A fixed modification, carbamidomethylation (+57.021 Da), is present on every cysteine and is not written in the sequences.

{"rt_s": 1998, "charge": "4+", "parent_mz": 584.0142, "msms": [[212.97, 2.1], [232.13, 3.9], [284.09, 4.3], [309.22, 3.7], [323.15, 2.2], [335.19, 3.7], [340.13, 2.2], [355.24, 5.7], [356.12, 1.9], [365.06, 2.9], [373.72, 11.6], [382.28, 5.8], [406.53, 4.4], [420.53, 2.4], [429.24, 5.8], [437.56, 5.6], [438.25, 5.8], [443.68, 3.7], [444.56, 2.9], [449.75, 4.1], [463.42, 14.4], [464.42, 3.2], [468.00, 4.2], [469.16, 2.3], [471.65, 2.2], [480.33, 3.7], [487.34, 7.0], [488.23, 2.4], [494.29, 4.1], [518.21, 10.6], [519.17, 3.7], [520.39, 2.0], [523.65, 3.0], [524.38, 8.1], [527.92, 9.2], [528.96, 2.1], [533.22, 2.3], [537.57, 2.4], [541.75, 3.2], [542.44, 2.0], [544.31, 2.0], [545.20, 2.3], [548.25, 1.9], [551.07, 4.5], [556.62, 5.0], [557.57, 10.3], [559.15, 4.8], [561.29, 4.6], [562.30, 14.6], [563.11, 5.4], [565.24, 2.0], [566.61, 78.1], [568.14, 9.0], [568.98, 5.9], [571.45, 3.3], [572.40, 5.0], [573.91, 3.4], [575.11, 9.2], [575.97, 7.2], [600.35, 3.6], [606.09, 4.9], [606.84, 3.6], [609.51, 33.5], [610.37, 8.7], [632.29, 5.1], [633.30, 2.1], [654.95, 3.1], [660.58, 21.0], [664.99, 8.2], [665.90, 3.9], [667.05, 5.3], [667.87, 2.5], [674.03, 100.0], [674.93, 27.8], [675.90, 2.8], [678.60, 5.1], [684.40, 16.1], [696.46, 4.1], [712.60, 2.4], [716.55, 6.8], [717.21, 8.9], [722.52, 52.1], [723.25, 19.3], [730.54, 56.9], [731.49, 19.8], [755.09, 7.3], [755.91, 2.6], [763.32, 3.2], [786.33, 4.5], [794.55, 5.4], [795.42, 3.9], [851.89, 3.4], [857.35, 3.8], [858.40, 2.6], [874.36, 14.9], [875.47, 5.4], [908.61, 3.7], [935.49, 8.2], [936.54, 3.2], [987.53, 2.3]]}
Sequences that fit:
#1 APDAYNNQIEYEHRAPECR (prob. 0.99)
Modified residues: only the fixed ones
Formula: C98H145N31O34S
Theoretical neutral mass: 2332.0291 Da
Mass error: -0.6 ppm
Protein match: Methylcytosine dioxygenase TET2 (TET2, Q6N021)
Residues: 1341-1359
Precursor neutral mass: 2332.028 Da
Peptide ends: one end was not made by the enzyme
Identified fragments: 284.09 [b3]; 335.19 [y2]; 355.24 [b4]; 356.12 [b4 M+1]; 373.72 [b7++]; 463.42 [y7++]; 518.21 [b5]; 519.17 [b5 M+1]; 527.92 [y8++]; 561.29 [y4]; 568.14 [y13+++ or b14+++]; 609.51 [y9++]; 660.58 [y15+++]; 664.99 [y10-H2O++]; 674.03 [y10++]; 684.40 [y16+++]; 722.52 [y17+++]; 730.54 [y11++]; 874.36 [b8]; 875.47 [b8 M+1]; 935.49 [b16++]; 987.53 [b9]

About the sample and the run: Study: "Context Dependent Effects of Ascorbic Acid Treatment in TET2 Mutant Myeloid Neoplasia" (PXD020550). The biological source of the sample is Homo sapiens. Peptides were produced with trypsin as the protease. Fragment spectra were generated by CID and measured on LTQ Orbitrap Elite. Fragment m/z values are accurate only to about 0.5.